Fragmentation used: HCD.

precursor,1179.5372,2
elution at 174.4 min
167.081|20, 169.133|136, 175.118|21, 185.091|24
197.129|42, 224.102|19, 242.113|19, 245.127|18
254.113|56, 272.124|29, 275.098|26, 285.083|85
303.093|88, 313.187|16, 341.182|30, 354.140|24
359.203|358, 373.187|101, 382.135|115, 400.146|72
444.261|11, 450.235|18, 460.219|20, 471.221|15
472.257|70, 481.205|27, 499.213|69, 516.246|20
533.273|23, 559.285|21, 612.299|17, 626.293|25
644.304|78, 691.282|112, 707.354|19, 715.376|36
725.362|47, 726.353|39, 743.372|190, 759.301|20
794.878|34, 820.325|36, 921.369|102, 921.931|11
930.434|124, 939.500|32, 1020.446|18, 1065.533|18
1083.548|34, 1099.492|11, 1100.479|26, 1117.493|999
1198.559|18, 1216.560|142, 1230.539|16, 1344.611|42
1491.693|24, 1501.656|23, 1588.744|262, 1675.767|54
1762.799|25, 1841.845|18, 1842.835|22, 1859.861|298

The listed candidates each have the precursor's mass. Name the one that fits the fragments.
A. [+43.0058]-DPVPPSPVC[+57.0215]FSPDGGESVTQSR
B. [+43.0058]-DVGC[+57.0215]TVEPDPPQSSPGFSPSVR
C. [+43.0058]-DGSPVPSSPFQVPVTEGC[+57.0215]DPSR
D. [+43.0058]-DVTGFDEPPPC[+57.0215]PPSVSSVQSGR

Candidate C, [+43.0058]-DGSPVPSSPFQVPVTEGC[+57.0215]DPSR. How many b and y ions does each candidate match? 1 for A, 1 for B, 19 for C and 1 for D.

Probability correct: 99%
Fragment annotation: [(175.118, "y1"), (359.203, "y3"), (691.282, "y6"), (820.325, "y7"), (921.369, "y8"), (1020.446, "y9"), (1117.493, "y10"), (1216.560, "y11"), (1344.611, "y12"), (1491.693, "y13"), (1588.744, "y14"), (794.878, "y14++"), (1675.767, "y15"), (1762.799, "y16"), (1859.861, "y17"), (930.434, "y17++"), (303.093, "b3"), (400.146, "b4"), (499.213, "b5"), (245.127, "y2-NH3"), (1099.492, "y10-H2O"), (1100.479, "y10-NH3"), (1198.559, "y11-H2O"), (1841.845, "y17-H2O"), (1842.835, "y17-NH3"), (921.931, "y17-NH3++"), (285.083, "b3-H2O"), (382.135, "b4-H2O"), (481.205, "b5-H2O"), (275.098, "a3"), (471.221, "a5"), (167.081, "SP-H2O internal"), (169.133, "PV-CO internal"), (185.091, "SP internal"), (197.129, "PV internal"), (224.102, "GSP-H2O internal"), (242.113, "GSP internal"), (254.113, "PSS-H2O internal"), (272.124, "PSS internal"), (341.182, "GSPV internal"), (373.187, "PFQ internal"), (460.219, "SPFQ internal"), (472.257, "PFQV internal"), (516.246, "PSSPF internal"), (644.304, "PSSPFQ internal")]